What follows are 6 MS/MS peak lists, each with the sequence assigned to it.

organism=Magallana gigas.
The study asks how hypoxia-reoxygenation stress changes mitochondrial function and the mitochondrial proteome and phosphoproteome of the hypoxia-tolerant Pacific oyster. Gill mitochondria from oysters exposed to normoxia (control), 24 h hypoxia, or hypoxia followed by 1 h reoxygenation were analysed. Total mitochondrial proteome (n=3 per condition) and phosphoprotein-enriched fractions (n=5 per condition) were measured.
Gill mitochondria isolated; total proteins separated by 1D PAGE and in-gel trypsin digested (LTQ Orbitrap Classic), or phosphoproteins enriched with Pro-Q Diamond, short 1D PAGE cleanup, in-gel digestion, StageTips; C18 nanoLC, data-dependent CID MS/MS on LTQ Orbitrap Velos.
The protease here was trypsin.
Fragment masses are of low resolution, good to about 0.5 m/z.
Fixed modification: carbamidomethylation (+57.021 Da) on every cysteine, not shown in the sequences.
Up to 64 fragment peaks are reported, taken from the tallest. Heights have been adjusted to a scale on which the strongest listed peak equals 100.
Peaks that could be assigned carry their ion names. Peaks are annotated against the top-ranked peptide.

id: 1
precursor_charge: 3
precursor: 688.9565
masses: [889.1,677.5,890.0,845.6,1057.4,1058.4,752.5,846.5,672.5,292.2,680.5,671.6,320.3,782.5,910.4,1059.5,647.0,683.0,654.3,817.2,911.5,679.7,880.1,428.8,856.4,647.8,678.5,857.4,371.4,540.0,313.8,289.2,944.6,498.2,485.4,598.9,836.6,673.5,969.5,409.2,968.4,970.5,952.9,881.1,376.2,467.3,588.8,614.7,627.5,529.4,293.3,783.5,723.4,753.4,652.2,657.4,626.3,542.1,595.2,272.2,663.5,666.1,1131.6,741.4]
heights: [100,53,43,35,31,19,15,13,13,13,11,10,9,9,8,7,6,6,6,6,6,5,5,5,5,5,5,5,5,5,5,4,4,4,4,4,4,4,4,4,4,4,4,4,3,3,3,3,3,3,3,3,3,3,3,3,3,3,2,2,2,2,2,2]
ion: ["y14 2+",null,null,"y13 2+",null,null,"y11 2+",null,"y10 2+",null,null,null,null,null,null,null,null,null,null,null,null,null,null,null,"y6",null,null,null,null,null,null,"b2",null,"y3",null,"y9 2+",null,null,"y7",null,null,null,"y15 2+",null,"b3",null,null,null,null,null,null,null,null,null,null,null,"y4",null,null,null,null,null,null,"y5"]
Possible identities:
- CQSGECFNLIDDKYCR - 99%

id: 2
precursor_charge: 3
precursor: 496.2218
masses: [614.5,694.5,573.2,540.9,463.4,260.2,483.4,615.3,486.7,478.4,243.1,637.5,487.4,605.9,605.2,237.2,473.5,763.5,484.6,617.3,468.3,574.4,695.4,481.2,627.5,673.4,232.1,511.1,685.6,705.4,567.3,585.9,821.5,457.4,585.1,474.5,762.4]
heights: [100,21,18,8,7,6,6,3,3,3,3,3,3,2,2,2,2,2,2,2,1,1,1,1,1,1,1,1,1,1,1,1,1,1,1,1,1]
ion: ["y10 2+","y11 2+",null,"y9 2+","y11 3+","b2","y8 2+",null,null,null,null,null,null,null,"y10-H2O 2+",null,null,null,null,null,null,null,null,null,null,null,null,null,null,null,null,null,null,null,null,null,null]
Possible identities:
- VCFDNSFSHFAR - 90%

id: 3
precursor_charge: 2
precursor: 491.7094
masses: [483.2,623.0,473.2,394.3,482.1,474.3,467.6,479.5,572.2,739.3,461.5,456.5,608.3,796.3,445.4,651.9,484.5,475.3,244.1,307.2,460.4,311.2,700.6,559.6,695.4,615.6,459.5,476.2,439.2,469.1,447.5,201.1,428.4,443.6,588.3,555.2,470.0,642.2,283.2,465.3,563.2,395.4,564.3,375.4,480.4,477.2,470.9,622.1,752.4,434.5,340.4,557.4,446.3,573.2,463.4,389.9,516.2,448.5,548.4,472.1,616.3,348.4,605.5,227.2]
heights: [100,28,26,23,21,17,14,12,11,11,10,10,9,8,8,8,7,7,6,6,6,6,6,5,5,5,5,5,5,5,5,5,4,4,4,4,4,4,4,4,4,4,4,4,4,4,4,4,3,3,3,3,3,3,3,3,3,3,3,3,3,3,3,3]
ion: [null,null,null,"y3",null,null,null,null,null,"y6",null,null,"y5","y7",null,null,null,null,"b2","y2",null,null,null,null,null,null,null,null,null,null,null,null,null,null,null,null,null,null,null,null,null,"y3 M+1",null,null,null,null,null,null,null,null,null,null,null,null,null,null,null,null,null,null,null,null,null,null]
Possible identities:
- WGMDVSCK - 98%

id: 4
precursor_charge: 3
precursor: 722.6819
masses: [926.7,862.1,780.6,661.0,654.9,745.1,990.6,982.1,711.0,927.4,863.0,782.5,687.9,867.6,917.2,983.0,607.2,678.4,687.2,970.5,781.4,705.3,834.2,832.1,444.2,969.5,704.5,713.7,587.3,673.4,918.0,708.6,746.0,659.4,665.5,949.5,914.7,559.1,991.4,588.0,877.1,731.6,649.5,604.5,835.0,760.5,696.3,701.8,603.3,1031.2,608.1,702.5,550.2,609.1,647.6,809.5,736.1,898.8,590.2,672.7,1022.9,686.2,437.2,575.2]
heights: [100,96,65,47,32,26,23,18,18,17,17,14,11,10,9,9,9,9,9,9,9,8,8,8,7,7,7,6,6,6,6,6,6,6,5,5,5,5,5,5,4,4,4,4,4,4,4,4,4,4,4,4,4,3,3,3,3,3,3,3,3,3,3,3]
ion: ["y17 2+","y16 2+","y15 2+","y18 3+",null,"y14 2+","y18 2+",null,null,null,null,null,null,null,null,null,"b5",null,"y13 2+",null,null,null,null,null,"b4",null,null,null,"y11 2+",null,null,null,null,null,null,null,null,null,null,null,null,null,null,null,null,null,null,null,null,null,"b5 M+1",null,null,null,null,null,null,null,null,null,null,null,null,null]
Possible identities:
- DAQEYADSIGALFHETSALK - 90%

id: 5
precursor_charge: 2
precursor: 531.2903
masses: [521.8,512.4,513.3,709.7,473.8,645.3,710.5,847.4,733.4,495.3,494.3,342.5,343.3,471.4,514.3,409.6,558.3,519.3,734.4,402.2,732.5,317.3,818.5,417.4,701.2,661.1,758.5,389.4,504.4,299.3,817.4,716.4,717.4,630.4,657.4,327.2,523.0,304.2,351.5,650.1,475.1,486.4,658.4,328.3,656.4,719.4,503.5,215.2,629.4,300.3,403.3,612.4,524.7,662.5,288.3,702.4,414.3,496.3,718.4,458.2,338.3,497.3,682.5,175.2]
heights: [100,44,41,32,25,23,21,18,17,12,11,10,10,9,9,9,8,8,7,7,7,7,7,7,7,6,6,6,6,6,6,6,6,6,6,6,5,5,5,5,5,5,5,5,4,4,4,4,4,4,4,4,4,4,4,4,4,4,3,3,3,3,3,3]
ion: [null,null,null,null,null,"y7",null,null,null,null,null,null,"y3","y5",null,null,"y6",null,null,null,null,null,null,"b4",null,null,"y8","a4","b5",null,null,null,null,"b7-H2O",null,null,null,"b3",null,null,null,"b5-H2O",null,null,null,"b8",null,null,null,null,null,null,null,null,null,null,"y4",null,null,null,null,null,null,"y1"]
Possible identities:
- VGFISSGAPAR - 90%

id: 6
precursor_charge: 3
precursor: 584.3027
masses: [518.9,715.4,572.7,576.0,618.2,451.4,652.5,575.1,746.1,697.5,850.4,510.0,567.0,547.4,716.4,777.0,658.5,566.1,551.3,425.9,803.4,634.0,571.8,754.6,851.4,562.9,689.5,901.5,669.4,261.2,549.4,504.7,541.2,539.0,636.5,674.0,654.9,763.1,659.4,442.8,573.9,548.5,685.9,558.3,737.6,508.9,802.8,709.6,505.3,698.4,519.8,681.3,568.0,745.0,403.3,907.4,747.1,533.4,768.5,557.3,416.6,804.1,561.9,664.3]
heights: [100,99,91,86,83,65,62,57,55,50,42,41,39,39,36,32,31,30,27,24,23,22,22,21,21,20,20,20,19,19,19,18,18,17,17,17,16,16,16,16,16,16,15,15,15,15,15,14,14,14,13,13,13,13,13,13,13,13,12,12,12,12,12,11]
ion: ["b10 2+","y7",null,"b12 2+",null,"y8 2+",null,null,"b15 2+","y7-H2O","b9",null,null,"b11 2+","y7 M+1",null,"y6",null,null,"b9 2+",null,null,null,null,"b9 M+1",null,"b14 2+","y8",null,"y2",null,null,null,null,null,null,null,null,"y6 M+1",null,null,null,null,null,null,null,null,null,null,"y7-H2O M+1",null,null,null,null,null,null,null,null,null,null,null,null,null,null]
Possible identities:
- QLHQSAGGAWGGNLINK - 90%